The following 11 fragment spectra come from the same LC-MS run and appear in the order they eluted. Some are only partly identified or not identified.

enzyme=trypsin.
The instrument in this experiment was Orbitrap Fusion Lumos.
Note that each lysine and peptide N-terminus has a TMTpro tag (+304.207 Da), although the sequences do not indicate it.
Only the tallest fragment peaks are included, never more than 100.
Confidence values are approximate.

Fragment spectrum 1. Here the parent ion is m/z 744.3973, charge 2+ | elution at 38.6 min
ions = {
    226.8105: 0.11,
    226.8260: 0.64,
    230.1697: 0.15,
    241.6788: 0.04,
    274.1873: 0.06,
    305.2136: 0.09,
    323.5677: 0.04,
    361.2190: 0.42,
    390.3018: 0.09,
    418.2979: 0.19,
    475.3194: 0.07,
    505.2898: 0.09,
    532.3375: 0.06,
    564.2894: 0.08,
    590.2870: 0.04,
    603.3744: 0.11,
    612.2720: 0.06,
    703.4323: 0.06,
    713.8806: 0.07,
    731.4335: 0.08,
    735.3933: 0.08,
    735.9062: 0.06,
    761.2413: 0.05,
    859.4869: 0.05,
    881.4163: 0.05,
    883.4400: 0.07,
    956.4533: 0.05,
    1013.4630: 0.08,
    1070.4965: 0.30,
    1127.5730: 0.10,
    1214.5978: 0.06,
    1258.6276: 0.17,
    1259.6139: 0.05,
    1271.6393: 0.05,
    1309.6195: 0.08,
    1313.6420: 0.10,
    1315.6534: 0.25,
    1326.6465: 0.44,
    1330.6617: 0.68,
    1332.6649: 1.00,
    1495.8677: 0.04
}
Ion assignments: 274.1873 = y2, 305.2136 = cleaved tag, 361.2190 = y3, 390.3018 = a1, 418.2979 = b1, 475.3194 = b2, 532.3375 = b3, 564.2894 = b8++, 603.3744 = b4, 612.2720 = y5-NH3, 731.4335 = b5, 735.3933 = precursor-H2O++, 859.4869 = b6, 956.4533 = y8, 1013.4630 = y9, 1070.4965 = y10, 1127.5730 = b8, 1214.5978 = b9
What it could be:
1. LGGAQQH[Oxidation]DSVR - fair, 75%

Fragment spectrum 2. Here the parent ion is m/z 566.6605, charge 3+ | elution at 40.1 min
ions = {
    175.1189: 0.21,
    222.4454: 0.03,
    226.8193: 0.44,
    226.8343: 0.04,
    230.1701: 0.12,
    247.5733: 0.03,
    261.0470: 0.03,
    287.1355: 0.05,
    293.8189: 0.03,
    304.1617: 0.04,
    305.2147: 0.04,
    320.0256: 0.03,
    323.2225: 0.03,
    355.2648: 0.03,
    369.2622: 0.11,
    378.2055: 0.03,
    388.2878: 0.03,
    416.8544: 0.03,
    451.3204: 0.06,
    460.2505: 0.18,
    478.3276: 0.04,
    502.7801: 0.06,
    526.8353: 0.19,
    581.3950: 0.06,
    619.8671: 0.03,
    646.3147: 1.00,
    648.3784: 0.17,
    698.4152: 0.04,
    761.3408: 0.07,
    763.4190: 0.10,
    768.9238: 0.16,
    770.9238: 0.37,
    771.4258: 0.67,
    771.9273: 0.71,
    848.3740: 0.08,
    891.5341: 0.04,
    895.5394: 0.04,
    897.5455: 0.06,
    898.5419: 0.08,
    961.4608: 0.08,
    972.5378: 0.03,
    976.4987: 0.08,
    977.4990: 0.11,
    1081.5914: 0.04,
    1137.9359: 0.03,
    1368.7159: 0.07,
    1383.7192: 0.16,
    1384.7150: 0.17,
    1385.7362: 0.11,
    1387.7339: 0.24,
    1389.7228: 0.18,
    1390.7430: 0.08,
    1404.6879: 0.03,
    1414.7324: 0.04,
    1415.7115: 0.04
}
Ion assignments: 175.1189 = y1, 287.1355 = y2-NH3, 304.1617 = y2, 305.2147 = cleaved tag, 369.2622 = b1++, 460.2505 = y4, 526.8353 = b4++, 619.8671 = b6++, 646.3147 = y6, 648.3784 = b7++, 761.3408 = y7, 848.3740 = y8, 961.4608 = y9
What it could be:
1. KISN[Deamidated]GEGVER - firm, 99%
Formula: C60[13C]14H126N16[15N]4O24
Error: -0.5 ppm

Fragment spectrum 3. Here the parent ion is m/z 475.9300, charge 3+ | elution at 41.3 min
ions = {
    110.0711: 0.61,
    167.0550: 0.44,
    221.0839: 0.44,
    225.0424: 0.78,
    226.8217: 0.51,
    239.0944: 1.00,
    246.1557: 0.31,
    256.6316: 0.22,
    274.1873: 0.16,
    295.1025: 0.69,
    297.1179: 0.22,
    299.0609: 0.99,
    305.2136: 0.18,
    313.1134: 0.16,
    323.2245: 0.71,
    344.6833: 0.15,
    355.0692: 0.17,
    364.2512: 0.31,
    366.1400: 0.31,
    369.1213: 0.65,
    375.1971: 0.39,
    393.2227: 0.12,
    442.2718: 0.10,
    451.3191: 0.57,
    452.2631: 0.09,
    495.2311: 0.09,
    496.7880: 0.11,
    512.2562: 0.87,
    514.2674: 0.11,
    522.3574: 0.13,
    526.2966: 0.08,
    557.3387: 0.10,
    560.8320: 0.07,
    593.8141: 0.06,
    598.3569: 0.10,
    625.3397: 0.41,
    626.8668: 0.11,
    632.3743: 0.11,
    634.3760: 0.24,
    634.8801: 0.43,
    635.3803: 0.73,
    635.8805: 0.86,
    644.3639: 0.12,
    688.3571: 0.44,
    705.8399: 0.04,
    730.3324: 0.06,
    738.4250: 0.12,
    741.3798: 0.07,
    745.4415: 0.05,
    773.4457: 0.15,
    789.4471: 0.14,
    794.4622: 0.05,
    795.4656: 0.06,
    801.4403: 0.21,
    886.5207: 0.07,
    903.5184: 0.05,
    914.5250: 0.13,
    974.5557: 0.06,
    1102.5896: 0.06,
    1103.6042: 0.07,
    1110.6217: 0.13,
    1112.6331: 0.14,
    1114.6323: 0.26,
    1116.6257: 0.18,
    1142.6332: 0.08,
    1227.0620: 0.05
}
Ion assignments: 110.0711 = immonium H, 246.1557 = y2, 256.6316 = y4++, 305.2136 = cleaved tag, 375.1971 = y3, 495.2311 = y4-NH3, 512.2562 = y4, 526.2966 = b7++, 625.3397 = y5, 688.3571 = b4, 738.4250 = y6, 773.4457 = a5, 801.4403 = b5, 914.5250 = b6
What it could be:
1. Q[Ammonia-loss]GQSLLHEAR - speculative, 30%
2. QGQ[Ammonia-loss]SLLHEAR - speculative, 30%
Same sequence; the site is what is uncertain.

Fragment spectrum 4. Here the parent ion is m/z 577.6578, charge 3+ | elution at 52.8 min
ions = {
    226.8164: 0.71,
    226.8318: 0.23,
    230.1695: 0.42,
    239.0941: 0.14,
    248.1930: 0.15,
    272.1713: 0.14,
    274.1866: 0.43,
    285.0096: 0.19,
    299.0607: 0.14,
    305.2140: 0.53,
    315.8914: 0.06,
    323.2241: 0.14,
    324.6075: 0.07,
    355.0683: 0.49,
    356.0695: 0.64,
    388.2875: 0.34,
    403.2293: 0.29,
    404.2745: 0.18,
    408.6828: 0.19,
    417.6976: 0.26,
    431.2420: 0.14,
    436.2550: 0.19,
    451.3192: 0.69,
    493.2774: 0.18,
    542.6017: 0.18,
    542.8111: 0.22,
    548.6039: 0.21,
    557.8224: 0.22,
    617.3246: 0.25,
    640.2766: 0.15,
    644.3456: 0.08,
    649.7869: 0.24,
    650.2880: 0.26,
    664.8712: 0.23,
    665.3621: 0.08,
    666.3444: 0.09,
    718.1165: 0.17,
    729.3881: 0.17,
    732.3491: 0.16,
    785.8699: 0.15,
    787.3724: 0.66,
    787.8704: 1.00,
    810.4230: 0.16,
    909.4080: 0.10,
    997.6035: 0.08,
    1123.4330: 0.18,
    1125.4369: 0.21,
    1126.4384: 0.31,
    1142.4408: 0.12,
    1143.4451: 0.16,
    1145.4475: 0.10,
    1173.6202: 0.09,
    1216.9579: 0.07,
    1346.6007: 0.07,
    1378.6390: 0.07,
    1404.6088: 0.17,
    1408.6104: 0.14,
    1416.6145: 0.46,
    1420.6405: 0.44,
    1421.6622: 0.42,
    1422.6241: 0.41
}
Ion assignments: 274.1866 = y2, 305.2140 = cleaved tag, 403.2293 = y3, 557.8224 = b4++, 617.3246 = y5, 664.8712 = b6++, 729.3881 = b7++, 732.3491 = y6
What it could be:
1. FKDDVN[Deamidated]EVR - speculative, 30%

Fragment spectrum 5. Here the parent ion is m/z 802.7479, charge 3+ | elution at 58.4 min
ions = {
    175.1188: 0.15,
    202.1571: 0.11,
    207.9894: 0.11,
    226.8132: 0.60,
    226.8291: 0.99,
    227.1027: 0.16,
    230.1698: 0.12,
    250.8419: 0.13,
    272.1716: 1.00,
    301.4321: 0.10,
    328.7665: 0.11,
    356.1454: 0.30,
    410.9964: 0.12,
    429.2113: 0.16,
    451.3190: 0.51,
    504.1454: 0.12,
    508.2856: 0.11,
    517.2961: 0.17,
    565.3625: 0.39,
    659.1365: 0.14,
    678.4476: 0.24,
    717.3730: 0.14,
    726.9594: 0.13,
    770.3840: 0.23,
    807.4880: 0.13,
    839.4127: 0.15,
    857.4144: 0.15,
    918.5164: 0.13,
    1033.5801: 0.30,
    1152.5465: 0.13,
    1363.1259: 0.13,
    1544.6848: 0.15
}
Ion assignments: 356.1454 = PEE internal, 451.3190 = y1, 508.2856 = y6-H2O++, 517.2961 = y6++, 565.3625 = y2, 678.4476 = y3, 770.3840 = b4, 807.4880 = y4, 857.4144 = b5, 918.5164 = y5-H2O, 1033.5801 = y6
What it could be:
1. M[Oxidation]NGFSVNSTNPEEINK as its M+1 isotope - good, 90%
Formula: C90[13C]14H167N23[15N]4O35S

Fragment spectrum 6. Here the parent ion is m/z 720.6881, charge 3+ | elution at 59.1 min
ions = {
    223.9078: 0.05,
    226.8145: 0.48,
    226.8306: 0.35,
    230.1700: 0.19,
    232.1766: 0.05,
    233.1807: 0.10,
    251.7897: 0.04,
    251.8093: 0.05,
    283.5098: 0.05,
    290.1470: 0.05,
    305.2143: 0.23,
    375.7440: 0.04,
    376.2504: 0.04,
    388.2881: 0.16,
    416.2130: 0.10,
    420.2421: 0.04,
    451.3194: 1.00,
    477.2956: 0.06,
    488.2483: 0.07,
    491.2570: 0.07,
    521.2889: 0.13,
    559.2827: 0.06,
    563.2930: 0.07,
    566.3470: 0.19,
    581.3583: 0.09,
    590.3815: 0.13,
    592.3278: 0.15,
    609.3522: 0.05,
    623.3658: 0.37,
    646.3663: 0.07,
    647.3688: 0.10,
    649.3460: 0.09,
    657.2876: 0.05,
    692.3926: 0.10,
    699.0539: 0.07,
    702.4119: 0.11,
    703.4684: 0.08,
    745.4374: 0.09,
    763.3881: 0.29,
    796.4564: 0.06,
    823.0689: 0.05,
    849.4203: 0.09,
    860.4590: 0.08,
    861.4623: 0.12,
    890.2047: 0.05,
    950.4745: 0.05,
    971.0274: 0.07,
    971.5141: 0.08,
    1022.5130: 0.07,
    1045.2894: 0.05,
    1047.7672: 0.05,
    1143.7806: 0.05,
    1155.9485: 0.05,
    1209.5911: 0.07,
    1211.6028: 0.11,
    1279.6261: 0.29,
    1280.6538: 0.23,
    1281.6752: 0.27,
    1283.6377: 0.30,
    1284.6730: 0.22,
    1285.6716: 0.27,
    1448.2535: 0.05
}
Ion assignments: 305.2143 = cleaved tag, 416.2130 = y7-H2O++, 420.2421 = b1, 521.2889 = b2, 563.2930 = y4, 592.3278 = b3, 649.3460 = b4, 763.3881 = b5, 849.4203 = y7, 950.4745 = y8, 1209.5911 = y11
What it could be:
1. DTAGNWSTATSQATWTR as its M+2 isotope - good, 90%
Formula: C86[13C]7H141N25[15N]2O32

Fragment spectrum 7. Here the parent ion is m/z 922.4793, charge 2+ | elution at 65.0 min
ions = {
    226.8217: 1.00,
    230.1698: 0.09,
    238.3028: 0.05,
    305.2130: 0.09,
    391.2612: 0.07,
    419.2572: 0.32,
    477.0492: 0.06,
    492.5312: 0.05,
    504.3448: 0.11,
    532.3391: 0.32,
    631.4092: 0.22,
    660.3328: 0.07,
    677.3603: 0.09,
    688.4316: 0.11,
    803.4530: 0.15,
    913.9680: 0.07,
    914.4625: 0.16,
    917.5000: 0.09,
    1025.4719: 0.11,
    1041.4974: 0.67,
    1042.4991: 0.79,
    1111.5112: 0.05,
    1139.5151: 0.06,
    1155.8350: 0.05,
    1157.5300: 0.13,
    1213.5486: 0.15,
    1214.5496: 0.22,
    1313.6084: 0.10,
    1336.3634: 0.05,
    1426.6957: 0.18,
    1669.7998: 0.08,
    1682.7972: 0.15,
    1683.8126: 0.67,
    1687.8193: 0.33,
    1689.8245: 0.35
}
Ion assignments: 305.2130 = cleaved tag, 391.2612 = a1, 419.2572 = b1, 504.3448 = a2, 532.3391 = b2, 631.4092 = b3, 660.3328 = y5-NH3, 677.3603 = y5, 688.4316 = b4, 803.4530 = b5, 913.9680 = precursor-NH3++, 917.5000 = b6, 1041.4974 = y8, 1042.4991 = y8 isotope, 1213.5486 = y10, 1214.5496 = y10 isotope
What it could be:
1. NLVGN[Deamidated]NYSPYLER - firm, 99%
Formula: C76[13C]7H127N19[15N]2O26
Error: +0.2 ppm

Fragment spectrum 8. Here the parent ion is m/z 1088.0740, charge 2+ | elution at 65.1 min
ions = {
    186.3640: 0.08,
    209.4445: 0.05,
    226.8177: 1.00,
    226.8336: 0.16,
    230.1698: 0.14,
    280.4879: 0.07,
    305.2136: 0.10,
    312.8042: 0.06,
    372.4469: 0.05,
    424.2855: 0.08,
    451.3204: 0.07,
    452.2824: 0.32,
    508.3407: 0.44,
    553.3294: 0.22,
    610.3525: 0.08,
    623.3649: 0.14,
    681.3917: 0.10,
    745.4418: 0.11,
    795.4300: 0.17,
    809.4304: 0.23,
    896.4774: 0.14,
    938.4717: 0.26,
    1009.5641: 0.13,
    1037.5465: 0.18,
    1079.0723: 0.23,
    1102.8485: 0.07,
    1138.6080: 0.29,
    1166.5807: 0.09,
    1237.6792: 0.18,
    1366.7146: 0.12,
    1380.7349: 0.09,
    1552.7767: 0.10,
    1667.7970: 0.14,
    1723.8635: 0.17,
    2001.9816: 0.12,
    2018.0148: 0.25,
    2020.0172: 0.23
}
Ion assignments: 305.2136 = cleaved tag, 424.2855 = a1, 451.3204 = y1, 452.2824 = b1, 508.3407 = y2, 553.3294 = b2, 610.3525 = b3, 623.3649 = y3, 681.3917 = b4, 795.4300 = b5, 809.4304 = y5, 896.4774 = b6, 938.4717 = y6, 1009.5641 = b7, 1037.5465 = y7, 1079.0723 = precursor-H2O++, 1138.6080 = b8, 1166.5807 = y8, 1237.6792 = b9, 1366.7146 = b10, 1380.7349 = y10, 1552.7767 = b12, 1667.7970 = b13, 1723.8635 = y14
What it could be:
1. FTGANTLEVEGEN[Deamidated]GK - firm, 99%
Formula: C82[13C]14H153N19[15N]4O33
Error: -0.8 ppm

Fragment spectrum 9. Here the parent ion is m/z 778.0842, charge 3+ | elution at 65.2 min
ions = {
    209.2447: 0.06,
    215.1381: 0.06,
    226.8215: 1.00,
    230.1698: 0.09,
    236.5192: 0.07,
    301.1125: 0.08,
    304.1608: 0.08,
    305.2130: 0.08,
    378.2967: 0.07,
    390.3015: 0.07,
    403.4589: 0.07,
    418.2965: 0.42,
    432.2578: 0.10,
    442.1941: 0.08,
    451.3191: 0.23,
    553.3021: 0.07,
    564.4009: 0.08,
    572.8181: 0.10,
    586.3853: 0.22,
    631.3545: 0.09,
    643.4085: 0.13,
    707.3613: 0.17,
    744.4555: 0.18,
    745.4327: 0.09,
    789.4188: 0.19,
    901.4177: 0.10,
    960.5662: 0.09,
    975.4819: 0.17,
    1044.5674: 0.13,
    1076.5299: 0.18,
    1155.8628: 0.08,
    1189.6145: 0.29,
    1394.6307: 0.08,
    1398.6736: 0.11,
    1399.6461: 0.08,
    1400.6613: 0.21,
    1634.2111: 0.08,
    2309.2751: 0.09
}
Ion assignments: 301.1125 = N[Deamidated]GQ internal, 305.2130 = cleaved tag, 390.3015 = a1, 418.2965 = b1, 432.2578 = y4, 442.1941 = PAGTN[Deamidated] internal, 586.3853 = b3, 631.3545 = y6, 643.4085 = b4, 744.4555 = b5, 789.4188 = y8, 975.4819 = y10, 1044.5674 = b8, 1076.5299 = y11, 1189.6145 = y12
What it could be:
1. LPAGTN[Deamidated]GQVLTADSAQASGLR - fair, 80%
2. LPAGTNGQ[Deamidated]VLTADSAQASGLR - speculative, 5%

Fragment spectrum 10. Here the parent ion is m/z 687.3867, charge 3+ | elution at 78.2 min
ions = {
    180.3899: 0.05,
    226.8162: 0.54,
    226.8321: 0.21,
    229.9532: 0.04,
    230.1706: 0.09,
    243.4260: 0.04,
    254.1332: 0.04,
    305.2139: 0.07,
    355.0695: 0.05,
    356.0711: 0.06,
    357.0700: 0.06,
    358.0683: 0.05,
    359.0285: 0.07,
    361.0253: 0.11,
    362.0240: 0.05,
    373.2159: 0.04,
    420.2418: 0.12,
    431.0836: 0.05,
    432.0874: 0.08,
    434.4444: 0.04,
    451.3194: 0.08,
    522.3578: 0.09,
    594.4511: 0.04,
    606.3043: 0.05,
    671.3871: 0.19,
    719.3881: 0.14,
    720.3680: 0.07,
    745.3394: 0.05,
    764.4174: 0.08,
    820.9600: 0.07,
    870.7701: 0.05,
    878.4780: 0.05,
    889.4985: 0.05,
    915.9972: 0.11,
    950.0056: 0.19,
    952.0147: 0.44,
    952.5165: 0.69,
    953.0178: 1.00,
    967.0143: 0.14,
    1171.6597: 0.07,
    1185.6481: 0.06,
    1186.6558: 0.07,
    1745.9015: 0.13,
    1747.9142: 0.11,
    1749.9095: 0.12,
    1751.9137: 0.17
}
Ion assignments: 305.2139 = cleaved tag, 420.2418 = b1, 451.3194 = y1, 522.3578 = y2, 671.3871 = y11++, 719.3881 = b4, 764.4174 = y13++, 820.9600 = y14++, 889.4985 = b6, 1171.6597 = y9
What it could be:
1. DIADAVTAAGVEVAK plus a sodium ion in place of a proton (+21.982 Da), site not determined - tentative, 40%

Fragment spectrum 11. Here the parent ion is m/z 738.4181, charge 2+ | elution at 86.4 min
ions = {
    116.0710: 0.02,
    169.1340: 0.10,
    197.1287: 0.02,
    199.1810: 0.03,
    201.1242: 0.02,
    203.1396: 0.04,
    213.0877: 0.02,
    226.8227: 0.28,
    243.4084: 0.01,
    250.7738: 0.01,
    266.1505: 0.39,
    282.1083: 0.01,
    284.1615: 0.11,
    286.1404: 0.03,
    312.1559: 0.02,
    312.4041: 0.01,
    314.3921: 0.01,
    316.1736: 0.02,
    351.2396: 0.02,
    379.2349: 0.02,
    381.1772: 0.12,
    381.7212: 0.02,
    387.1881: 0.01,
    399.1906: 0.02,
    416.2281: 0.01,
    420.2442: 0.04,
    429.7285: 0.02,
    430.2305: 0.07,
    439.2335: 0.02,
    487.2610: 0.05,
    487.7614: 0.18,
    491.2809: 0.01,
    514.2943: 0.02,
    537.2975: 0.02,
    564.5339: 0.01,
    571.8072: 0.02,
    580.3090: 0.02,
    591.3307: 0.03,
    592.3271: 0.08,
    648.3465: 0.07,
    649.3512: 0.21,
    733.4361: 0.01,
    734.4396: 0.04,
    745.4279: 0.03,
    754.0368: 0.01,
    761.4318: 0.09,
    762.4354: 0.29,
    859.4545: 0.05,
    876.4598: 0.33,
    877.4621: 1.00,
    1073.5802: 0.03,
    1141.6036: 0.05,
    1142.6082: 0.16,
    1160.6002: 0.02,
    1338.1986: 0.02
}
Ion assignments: 169.1340 = PV-CO internal, 197.1287 = PV internal, 201.1242 = SL internal, 203.1396 = y2, 213.0877 = DP internal, 266.1505 = PVS-H2O internal, 284.1615 = PVS internal, 286.1404 = GID internal, 312.1559 = DPV internal, 387.1881 = TGID internal, 399.1906 = DPVS internal, 420.2442 = b1, 491.2809 = b2, 592.3271 = b3, 649.3512 = b4, 734.4396 = a5, 762.4354 = b5, 859.4545 = b6-H2O, 877.4621 = b6, 1073.5802 = b8, 1142.6082 = b9-H2O
What it could be:
1. DATGIDPVSLIA - firm, 99%
Formula: C59[13C]7H111N13[15N]2O22
Error: +0.9 ppm